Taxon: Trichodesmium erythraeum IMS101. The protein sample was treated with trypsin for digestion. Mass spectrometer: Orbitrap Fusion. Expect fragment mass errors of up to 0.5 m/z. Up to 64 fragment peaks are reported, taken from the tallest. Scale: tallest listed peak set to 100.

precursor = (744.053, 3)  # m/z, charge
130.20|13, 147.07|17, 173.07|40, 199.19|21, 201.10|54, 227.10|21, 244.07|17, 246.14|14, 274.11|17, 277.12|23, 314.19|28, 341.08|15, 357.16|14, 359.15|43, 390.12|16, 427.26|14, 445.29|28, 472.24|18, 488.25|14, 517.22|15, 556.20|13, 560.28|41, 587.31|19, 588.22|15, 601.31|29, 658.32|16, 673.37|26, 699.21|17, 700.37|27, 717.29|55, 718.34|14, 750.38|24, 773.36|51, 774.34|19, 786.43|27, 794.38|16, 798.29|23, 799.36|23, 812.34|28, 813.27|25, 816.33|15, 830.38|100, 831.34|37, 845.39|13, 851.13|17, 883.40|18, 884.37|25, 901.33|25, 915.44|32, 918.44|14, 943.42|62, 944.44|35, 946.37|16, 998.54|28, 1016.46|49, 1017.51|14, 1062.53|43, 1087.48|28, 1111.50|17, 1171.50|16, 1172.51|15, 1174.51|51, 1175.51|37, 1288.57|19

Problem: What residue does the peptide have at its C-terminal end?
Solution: K (lysine).

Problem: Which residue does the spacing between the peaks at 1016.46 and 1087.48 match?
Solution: A difference of 71.02 is observed; it matches alanine (A), residue mass 71.04.

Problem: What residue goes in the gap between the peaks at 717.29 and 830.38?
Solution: Peak-to-peak difference 113.09; matches leucine or isoleucine (L/I), residue mass 113.08.

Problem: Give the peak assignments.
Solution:
y1 +K: 147.07
y2 +V: 246.14
y4 +EI: 488.25
y5 +L: 601.31
y7 +GD: 773.36
y8 +Q: 901.33
y9 +D: 1016.46
y10 +A: 1087.48
y11 +S: 1174.51
b2 +DK: 244.07
b7: 717.29
b8 +L: 830.38
b9 +I: 943.42
b9 2+: 472.24
y8-H2O: 883.40
y8-NH3: 884.37
y9-H2O: 998.54
b2-NH3: 227.10
b3-H2O: 341.08
b7-H2O: 699.21
b8-H2O: 812.34
a9: 915.44
y3 or b3: 359.15
b7 isotope: 718.34
y7 isotope: 774.34
b8 isotope: 831.34
b9 isotope: 944.44
y9 isotope: 1017.51
y11 isotope: 1175.51

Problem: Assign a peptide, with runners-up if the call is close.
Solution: DKDGETALILSADQGDLEIVK
How sure: 99%

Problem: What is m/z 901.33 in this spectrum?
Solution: The peak at m/z 901.33 comes from y8, that is, the last 8 residues (QGDLEIVK), charge 1+.

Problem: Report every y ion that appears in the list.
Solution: y1, y2, y4, y5, y7, y8, y9, y10 and y11.

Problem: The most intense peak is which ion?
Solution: Ion: b8. m/z: 830.38. Corresponds to the first 8 residues (DKDGETAL), charge 1+.